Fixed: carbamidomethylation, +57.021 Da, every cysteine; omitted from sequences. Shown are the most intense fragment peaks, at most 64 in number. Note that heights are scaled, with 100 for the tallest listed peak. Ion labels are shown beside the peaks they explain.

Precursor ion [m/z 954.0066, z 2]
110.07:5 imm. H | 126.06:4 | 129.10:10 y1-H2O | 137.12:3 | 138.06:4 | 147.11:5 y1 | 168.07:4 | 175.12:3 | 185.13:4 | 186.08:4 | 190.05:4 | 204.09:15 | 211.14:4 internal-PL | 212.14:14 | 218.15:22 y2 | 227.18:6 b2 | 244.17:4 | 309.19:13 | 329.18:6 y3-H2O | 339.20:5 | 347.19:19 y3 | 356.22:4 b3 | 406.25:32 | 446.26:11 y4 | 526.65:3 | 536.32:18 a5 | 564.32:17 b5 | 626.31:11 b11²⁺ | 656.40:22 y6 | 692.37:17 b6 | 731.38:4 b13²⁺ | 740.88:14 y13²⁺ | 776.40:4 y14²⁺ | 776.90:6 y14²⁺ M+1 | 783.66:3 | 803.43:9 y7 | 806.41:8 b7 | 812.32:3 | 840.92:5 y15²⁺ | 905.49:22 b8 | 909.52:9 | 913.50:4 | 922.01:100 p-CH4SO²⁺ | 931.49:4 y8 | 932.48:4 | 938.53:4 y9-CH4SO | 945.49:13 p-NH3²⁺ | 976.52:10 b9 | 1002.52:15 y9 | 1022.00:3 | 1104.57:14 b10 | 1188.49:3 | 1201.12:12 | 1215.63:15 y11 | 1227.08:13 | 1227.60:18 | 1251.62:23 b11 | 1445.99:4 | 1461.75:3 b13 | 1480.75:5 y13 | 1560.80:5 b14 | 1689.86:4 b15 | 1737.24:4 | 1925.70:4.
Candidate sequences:
  ILEAHQNVAQM(ox)PLVEAK (prob. 99%)
Modifications: oxidation on M11
Molecular formula: C83H139N23O26S
Calculated monoisotopic mass: 1905.9982 Da
Organism: Homo sapiens

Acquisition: Species sampled: Homo sapiens. Conditions of this sample: material: cells; strain: 143B.TK- and its rho0 derivative (mixed); method: SILAC labelling, Q Exactive; silac mix: rho0 cells versus parental 143B.TK- cells. Proteins were cut into peptides with trypsin. The data were collected using HCD fragmentation.